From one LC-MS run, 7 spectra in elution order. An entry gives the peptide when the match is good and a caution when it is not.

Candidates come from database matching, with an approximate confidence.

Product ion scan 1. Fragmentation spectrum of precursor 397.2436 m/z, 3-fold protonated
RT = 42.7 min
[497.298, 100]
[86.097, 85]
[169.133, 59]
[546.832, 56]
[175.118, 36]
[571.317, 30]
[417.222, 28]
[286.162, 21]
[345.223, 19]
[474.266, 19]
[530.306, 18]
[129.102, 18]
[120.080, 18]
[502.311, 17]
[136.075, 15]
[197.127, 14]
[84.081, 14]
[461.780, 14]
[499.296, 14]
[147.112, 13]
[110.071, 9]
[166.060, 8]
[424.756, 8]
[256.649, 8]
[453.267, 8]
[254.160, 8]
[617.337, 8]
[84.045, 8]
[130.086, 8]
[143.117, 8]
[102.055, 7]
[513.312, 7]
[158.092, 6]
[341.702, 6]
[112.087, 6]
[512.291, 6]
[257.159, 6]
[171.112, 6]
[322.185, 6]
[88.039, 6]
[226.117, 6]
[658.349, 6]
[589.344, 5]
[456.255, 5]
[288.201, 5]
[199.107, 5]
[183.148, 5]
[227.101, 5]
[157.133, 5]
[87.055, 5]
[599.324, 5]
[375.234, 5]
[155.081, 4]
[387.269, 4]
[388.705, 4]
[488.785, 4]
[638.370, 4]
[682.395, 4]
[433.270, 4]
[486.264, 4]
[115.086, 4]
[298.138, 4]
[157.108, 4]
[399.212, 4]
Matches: no reliable match

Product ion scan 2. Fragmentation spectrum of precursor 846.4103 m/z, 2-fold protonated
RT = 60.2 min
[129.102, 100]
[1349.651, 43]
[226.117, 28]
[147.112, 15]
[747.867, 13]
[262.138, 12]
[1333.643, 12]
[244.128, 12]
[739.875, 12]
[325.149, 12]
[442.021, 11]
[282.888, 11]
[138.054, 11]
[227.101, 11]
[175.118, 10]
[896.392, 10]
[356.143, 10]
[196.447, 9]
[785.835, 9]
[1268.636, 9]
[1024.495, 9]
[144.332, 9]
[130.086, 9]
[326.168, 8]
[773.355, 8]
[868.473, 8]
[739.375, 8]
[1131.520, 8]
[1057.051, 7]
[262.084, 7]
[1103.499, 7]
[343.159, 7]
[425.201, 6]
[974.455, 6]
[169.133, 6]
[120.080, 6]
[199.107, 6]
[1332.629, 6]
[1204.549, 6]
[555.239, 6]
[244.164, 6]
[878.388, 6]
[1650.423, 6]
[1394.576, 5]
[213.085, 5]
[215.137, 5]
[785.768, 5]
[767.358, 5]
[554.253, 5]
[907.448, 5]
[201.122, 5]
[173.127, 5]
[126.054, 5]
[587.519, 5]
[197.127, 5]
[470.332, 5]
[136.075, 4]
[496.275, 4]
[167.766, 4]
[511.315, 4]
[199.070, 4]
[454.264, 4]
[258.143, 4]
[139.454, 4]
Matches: unassigned

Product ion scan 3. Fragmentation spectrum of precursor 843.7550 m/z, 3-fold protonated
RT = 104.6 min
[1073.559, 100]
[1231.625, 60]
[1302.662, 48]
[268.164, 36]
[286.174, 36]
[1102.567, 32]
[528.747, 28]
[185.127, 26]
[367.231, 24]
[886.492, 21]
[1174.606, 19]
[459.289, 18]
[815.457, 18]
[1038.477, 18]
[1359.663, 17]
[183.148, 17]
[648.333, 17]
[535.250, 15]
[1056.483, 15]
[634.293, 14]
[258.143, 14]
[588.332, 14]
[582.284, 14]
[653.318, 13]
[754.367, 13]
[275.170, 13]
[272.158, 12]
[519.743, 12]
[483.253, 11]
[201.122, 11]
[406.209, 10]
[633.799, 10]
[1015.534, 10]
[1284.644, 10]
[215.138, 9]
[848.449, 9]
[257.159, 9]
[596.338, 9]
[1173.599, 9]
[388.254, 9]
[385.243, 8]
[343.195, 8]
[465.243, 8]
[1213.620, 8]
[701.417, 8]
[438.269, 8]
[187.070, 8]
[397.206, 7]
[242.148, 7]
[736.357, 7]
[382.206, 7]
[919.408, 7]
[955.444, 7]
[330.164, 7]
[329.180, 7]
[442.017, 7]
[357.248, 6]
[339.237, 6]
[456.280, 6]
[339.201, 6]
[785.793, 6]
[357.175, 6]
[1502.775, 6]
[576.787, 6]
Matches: unassigned
Several fragments fit a peptide of similar m/z: AITVAGTPQSIIEC[Carbamidomethyl]VK, 2+, precursor 843.96. Ions: b2 185.127, b3 286.174, b4 385.243, y3 406.209, b5 456.280, y7 848.449, y9 1073.559, y10 1174.606

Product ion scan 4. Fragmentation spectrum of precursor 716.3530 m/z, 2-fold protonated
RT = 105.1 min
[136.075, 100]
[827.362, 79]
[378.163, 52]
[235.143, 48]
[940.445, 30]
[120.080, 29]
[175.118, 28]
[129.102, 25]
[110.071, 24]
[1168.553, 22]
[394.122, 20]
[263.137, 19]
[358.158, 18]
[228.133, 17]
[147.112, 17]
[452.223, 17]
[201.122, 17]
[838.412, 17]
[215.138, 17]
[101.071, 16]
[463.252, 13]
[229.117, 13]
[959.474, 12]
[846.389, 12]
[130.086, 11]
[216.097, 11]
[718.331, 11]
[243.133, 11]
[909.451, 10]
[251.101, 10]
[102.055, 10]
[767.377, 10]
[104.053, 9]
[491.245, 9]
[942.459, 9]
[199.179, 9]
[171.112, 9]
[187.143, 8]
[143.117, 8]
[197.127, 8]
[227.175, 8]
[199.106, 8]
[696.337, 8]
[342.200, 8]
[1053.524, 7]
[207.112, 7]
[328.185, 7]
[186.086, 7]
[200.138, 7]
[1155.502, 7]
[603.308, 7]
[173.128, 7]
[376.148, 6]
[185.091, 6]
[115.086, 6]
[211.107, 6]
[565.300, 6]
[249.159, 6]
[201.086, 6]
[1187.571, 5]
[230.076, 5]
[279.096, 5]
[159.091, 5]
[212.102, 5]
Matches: not identified
Several fragments fit a peptide of similar m/z: YDDMAAAMMSVTK, 2+, precursor 717.31. Ions: y1 147.112, b2 279.096, b3 394.122, y5 565.300, y7 767.377, y8 838.412, y9 909.451

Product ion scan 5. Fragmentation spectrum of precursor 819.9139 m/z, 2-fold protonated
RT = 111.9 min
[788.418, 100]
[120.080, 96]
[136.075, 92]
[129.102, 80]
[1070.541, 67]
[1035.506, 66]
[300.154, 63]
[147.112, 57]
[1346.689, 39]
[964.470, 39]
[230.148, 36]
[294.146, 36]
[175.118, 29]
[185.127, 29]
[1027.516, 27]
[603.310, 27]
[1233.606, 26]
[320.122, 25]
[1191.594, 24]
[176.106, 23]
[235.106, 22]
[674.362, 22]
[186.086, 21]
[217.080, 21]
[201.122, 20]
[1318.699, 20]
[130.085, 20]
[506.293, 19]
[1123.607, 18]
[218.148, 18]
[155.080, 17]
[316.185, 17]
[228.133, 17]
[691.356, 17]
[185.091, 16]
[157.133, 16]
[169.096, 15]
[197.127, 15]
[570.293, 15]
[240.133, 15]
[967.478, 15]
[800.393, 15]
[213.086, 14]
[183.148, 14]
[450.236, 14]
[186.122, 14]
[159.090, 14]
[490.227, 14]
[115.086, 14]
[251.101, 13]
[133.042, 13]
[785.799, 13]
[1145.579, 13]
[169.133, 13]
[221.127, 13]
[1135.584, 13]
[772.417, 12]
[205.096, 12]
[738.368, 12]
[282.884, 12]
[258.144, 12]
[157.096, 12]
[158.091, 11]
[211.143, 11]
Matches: not identified

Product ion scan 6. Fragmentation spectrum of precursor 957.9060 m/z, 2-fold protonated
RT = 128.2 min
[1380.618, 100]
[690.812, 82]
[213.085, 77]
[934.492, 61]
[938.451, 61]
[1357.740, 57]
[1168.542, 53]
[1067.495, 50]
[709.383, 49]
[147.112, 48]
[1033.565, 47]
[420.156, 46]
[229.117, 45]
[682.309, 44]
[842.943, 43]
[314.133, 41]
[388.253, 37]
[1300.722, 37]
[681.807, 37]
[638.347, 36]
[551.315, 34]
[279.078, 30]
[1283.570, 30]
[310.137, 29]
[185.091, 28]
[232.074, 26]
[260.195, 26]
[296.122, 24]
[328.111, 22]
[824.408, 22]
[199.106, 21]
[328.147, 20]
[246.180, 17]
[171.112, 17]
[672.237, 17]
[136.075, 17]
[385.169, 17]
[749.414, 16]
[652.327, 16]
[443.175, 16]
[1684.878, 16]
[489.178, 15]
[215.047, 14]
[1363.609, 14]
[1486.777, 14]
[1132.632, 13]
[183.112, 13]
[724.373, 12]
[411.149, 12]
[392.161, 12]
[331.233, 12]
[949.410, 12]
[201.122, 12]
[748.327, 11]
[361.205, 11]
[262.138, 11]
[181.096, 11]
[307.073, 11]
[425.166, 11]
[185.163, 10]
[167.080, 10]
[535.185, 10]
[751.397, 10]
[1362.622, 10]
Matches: no confident match

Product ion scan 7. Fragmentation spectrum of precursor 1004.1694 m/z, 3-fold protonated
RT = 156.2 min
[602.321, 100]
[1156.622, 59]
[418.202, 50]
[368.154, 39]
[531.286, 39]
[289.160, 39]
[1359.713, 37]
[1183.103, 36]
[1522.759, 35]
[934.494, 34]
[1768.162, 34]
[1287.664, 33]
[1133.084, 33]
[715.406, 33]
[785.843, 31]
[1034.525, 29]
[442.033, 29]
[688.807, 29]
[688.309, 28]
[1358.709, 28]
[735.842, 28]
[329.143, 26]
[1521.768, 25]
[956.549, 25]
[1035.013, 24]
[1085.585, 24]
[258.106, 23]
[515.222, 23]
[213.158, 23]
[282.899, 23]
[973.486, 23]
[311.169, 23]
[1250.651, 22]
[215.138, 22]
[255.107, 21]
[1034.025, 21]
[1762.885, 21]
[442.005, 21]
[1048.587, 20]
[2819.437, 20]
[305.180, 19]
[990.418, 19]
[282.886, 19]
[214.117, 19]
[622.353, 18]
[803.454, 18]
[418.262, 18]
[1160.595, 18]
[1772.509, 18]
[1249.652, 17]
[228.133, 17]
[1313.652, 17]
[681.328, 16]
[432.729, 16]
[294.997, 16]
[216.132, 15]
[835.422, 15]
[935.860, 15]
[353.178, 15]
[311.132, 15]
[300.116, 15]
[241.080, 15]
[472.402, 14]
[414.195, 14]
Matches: not identified

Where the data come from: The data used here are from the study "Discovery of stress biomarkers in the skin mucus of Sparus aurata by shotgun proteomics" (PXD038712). Sample from Sparus aurata. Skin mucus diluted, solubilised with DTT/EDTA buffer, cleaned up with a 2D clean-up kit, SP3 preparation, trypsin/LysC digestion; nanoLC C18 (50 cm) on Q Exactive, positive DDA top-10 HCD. The sample: material: skin mucus; treatment: hypoxia. Digestion was done with trypsin. Instrument: Q Exactive.